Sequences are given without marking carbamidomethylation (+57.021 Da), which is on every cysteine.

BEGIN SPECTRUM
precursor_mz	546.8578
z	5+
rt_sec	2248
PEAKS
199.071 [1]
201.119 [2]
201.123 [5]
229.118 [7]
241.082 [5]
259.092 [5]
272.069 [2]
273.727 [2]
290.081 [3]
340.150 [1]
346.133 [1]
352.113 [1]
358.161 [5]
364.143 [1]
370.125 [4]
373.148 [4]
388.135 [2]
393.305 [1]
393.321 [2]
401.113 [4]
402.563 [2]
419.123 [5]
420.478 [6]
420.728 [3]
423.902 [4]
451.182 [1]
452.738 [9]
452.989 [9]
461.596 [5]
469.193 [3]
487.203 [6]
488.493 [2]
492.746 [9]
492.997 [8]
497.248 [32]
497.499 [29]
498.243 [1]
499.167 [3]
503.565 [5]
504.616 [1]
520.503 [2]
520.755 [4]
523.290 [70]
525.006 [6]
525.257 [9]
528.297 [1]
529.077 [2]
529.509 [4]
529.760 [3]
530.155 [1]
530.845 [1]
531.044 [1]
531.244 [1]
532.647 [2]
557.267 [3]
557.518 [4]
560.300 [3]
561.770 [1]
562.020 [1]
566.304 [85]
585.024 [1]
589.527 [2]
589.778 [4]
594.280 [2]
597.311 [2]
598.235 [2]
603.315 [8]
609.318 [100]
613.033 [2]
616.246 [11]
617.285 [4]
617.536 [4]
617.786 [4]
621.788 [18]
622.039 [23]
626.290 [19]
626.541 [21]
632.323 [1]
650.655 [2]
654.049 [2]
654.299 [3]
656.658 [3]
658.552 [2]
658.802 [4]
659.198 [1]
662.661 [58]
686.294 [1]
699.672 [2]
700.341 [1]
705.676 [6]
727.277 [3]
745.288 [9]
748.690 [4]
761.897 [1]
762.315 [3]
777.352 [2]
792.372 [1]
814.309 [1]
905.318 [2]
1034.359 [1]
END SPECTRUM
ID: VEEEEECEEGQIPRPRPQHPER
Posterior probability: 99%
Modified residues: only the fixed ones
Molecular formula: C112H176N36O42S
Calculated mass: 2729.2464 Da
Intensity explained: 56%
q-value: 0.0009
Neutral mass: 2729.253 Da
Annotation: a2 (201.123), b2 (229.118), int(EE-18) (241.082), int(EE) (259.092), int(EC-18) (272.069), int(EC) (290.081), b3-18 (340.150), b3 (358.161), int(EEE-18) (370.125), int(EEE) (388.135), int(EEC-18) (401.113), int(EEC) (419.123), y10^3 (423.902), y11^3 (461.596), b4-18 (469.193), b4 (487.203), y13^3 (523.290), y14^3 (566.304), b5-18 (598.235), y15^3 (609.318), b5 (616.246), y16^3 (662.661), y17^3 (705.676), b6-18 (727.277), b6 (745.288), y18^3 (748.690), b19^3 (777.352), b7 (905.318), b8 (1034.359)

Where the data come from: Digested with trypsin. Fragmentation by CID; spectra measured on LTQ Orbitrap.